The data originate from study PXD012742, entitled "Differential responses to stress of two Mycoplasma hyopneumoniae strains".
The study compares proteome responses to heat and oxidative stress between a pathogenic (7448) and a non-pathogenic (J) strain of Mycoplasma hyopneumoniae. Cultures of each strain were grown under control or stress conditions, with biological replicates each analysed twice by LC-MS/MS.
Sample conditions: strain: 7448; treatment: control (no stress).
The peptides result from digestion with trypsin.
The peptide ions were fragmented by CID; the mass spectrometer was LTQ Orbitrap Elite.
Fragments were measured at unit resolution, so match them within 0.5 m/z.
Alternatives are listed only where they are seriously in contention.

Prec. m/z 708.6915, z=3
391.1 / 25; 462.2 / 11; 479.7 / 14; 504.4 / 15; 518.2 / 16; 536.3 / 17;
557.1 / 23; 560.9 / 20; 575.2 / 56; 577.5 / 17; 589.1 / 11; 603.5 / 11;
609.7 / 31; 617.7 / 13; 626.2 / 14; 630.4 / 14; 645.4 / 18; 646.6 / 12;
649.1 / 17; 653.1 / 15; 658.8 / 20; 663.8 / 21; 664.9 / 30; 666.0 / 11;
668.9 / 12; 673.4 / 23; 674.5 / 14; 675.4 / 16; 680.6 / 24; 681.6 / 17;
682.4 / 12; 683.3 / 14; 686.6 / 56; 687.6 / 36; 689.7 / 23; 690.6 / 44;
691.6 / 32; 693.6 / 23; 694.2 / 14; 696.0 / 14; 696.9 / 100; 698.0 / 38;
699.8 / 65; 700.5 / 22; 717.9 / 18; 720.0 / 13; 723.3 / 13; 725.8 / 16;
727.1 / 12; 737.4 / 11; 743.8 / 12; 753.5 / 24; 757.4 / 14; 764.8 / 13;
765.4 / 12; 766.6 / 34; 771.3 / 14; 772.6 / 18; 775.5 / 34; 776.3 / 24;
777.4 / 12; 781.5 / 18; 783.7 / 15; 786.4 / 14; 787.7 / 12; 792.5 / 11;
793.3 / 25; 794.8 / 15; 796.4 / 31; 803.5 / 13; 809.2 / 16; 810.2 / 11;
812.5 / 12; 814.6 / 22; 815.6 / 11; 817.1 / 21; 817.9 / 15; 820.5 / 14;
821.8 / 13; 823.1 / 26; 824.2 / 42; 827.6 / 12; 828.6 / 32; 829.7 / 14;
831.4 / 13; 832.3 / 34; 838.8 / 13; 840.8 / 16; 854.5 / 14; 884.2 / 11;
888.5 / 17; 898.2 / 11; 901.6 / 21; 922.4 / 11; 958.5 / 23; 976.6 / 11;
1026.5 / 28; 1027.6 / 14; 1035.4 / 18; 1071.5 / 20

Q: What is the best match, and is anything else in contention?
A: DASGFSDQKVIGSGTVLDTAR
Match confidence: 0.99

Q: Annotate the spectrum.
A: [(462.2, "y4+"), (518.2, "b10++"), (575.2, "y5+"), (603.5, "b12++"), (658.8, "y13++"), (675.4, "b14++"), (725.8, "b15++"), (766.6, "b16-H2O++"), (775.5, "y7+ or b16++"), (824.2, "y16++"), (832.3, "y8+"), (1035.4, "b10+")]